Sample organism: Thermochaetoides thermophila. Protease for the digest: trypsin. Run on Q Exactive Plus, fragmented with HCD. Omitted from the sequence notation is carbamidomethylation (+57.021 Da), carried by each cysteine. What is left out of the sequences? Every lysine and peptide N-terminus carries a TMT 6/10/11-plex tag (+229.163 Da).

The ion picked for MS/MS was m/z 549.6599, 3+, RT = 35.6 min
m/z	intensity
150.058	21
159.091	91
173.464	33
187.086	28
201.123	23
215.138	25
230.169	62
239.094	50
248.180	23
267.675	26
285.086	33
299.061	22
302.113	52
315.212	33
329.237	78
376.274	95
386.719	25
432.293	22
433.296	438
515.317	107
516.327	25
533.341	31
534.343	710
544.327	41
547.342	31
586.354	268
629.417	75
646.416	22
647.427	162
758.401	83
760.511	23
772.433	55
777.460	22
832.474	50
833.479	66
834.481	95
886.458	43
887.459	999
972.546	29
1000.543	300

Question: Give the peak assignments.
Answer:
ion	m/z
imm(W)	159.091
internal LT	215.138
whole tag	230.169
y3^2+	267.675
internal WD	302.113
y4-18^2+	315.212
b1	329.237
y1	376.274
y2	433.296
b2	515.317
y3	534.343
b3	586.354
y4-18	629.417
y4	647.427
y5	760.511
b4	772.433
b5	887.459
a6	972.546
b6	1000.543

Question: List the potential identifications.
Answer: VWAWDLLTGK
Conf.: confident

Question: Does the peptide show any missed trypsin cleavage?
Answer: None.

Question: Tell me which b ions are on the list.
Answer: b1, b2, b3, b4, b5 and b6.

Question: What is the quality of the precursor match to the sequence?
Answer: The theoretical m/z is 549.6605, which gives an error of -1.1 ppm.